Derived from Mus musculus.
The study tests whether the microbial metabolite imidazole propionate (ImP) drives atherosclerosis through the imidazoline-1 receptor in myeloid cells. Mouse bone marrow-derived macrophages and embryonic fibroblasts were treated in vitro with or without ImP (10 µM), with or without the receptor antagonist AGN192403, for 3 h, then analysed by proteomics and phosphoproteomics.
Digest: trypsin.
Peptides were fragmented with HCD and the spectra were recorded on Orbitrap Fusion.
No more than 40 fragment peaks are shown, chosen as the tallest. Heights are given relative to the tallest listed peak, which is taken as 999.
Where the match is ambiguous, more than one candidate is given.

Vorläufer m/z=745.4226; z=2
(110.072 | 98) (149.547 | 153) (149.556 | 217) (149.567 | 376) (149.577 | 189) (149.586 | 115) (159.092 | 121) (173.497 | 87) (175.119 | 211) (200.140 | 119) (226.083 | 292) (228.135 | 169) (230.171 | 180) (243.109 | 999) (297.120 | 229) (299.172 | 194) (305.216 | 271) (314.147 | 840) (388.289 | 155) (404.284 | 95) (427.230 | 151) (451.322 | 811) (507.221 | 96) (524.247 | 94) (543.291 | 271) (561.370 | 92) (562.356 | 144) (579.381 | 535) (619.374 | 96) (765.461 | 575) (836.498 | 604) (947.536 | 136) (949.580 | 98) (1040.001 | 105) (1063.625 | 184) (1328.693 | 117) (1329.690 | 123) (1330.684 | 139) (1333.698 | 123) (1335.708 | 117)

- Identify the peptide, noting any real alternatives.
  NQALNIAWQK[TMTpro] (prob. 0.99)

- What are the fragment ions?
  159.09 [immonium W]; 200.14 [int(LN-CO)]; 226.08 [b(2)-NH3]; 228.14 [int(LN)]; 243.11 [b(2)]; 297.12 [b(3)-NH3]; 299.17 [int(ALN)]; 305.22 [tag ion]; 314.15 [b(3)]; 427.23 [b(4)]; 451.32 [y(1)]; 524.25 [b(5)-NH3]; 561.37 [y(2)-H2O]; 562.36 [y(2)-NH3]; 579.38 [y(2)]; 765.46 [y(3)]; 836.50 [y(4)]; 949.58 [y(5)]; 1063.63 [y(6)]